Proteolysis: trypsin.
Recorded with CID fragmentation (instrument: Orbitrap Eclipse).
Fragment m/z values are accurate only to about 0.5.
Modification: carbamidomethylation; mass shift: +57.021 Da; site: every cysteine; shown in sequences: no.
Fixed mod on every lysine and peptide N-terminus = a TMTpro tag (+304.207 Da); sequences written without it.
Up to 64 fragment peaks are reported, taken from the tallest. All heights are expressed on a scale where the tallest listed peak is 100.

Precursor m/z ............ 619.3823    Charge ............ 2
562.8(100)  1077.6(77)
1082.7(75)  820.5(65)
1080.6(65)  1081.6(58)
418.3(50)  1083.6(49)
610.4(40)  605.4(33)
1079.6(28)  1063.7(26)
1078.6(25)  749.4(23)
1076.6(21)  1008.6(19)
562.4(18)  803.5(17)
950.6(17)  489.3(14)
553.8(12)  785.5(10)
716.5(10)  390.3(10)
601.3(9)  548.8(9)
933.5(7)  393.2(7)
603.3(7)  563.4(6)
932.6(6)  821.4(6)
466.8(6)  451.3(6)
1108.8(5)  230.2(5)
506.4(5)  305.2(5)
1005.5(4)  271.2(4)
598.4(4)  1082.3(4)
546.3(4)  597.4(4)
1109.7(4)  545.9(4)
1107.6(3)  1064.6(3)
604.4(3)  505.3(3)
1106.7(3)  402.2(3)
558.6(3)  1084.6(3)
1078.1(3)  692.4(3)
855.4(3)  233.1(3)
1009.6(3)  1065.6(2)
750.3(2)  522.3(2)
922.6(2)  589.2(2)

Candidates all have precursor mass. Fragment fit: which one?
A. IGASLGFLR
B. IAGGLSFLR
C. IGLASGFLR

B.

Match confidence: firm
Peak identities:
522.3,y4
692.4,y6
749.4,y7
820.5,y8
418.3,b1
489.3,b2
546.3,b3
603.3,b4
716.5,b5
803.5,b6
950.6,b7
1063.7,b8
271.2,y2-NH3
505.3,y4-NH3
785.5,b6-H2O
932.6,b7-H2O
390.3,a1
922.6,a7
610.4,precursor-H2O^2
604.4,b4 isotope
750.3,y7 isotope
821.4,y8 isotope
1064.6,b8 isotope